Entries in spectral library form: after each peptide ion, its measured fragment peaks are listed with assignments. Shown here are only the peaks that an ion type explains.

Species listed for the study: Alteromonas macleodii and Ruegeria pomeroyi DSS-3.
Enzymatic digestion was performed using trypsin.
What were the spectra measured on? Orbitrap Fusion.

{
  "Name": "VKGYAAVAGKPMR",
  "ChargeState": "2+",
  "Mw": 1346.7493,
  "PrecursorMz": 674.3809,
  "mz_array": [175.119, 228.171, 292.129, 349.186, 403.212, 513.297, 560.802, 588.329, 624.846, 659.365, 758.430, 829.469, 900.510, 1063.572, 1120.591],
  "intensity_array": [326, 79, 94, 52, 135, 105, 177, 273, 309, 402, 249, 405, 516, 99, 999],
  "assignment": ["y1", "b2", "internal GYA", "internal KGY", "y3", "b11-NH3++", "y11++", "y5", "y12++", "y6", "y7", "y8", "y9", "y10", "y11"]
}
Match confidence: very strong

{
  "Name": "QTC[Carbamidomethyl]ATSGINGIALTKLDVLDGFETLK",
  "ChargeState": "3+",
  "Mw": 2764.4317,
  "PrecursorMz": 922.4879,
  "mz_array": [202.119, 212.103, 213.087, 230.113, 242.149, 260.197, 285.155, 333.124, 361.244, 372.133, 373.116, 390.143, 443.167, 444.154, 545.204, 689.386, 694.375, 809.410, 831.962, 916.480, 972.433, 974.038, 1003.540, 1021.554, 1059.096, 1059.590, 1102.609, 1136.577, 1153.124, 1249.673, 1269.639, 1377.757, 1478.810, 1591.884, 1662.930, 1663.929],
  "intensity_array": [110, 257, 217, 212, 999, 97, 77, 84, 242, 72, 336, 81, 71, 110, 301, 86, 456, 239, 95, 246, 113, 100, 202, 181, 218, 315, 328, 461, 214, 386, 119, 276, 370, 94, 115, 201],
  "assignment": ["a2", "b2-H2O", "b2-NH3", "b2", "internal GIA", "y2", "internal GIN", "internal TC[Carbamidomethyl]A", "y3", "b3-H2O", "b3-NH3", "b3", "b4-H2O", "b4-NH3", "b5-NH3", "y12++", "y6", "y7", "y15++", "parent-H2O+++", "b10-H2O", "y18++", "y9-H2O", "y9", "y20++", "y20++ 13C", "y21++", "y10", "y22++", "y11", "b13-H2O", "y12", "y13", "y14", "y15", "y15 13C"]
}
Match confidence: very strong

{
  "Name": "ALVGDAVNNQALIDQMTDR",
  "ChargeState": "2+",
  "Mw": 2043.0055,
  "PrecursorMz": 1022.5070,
  "mz_array": [157.133, 158.092, 175.119, 185.128, 244.092, 272.124, 284.196, 290.149, 343.160, 391.192, 438.235, 456.247, 499.287, 509.270, 522.233, 527.281, 626.353, 632.281, 633.265, 650.291, 765.318, 878.401, 991.486, 1062.521, 1173.561, 1190.581, 1287.589, 1304.627, 1401.646, 1418.668, 1500.712, 1517.736, 1588.774, 1589.770, 1703.794, 1760.823, 1761.822],
  "intensity_array": [306, 57, 488, 514, 198, 240, 119, 999, 241, 205, 184, 113, 121, 107, 185, 305, 67, 65, 123, 672, 718, 443, 448, 571, 113, 212, 84, 338, 162, 874, 73, 302, 139, 181, 58, 186, 223],
  "assignment": ["a2", "y1-NH3", "y1", "b2", "internal DQ", "internal VGD", "b3", "y2", "internal VGDA", "y3", "b5-H2O", "b5", "a6", "b6-H2O", "y4", "b6", "b7", "y5-H2O", "y5-NH3", "y5", "y6", "y7", "y8", "y9", "y10-NH3", "y10", "y11-NH3", "y11", "y12-NH3", "y12", "y13-NH3", "y13", "y14", "y14 13C", "y15", "y16", "y16 13C"]
}
Match confidence: very strong